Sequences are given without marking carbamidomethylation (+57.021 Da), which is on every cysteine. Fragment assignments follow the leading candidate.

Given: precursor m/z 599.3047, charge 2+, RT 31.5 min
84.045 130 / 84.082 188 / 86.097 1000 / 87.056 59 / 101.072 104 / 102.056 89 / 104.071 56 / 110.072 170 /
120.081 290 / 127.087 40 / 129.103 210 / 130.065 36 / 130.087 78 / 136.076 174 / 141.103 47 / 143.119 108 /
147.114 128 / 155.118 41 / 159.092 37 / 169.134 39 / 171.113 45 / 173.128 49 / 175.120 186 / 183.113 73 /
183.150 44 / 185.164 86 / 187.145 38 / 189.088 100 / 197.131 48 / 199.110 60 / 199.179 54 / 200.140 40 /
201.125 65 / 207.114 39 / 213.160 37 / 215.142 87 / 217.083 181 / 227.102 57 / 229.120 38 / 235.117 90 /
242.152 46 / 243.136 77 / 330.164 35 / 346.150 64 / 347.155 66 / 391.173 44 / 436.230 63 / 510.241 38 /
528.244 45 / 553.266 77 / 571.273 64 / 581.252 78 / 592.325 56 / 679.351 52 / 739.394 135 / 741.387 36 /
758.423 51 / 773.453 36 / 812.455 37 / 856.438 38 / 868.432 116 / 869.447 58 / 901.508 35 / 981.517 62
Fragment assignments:
| m/z | ion |
|---|---|
| 84.045 | imm. E-H2O |
| 86.097 | imm. L/I |
| 87.056 | imm. N |
| 102.056 | imm. E |
| 120.081 | imm. F |
| 175.120 | y1 |
| 189.088 | a2 |
| 217.083 | b2 |
| 330.164 | b3 |
| 436.230 | y3 |
| 592.325 | y4 |
| 739.394 | y5 |
| 868.432 | y6 |
| 981.517 | y7 |
Peptide call: SELEFK(fo)FNR (0.90)
Modified residues: formylation on K6 | Elemental formula: C54H80N14O17 | Calculated mass: 1196.5826 Da | Share of listed intensity explained: 43% | Cleavages seen: 6 of 8 | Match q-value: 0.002 | Protein: N-acetylneuraminate-9-phosphate synthase (NANS, Q9NR45) | Protein positions: 56-64 | Species: Homo sapiens | Observed mass: 1196.595 Da | Residues the ladder does not order: S1-E2, F7-N8

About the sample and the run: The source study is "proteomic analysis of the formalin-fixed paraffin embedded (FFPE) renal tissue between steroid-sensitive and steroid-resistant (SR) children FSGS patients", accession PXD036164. This one is from Homo sapiens. Recorded for this sample: material: kidney biopsy, formalin-fixed paraffin-embedded; clinical group: focal segmental glomerulosclerosis (children). Proteins were proteolysed with trypsin. Spectra were acquired by HCD fragmentation; the instrument was Q Exactive HF.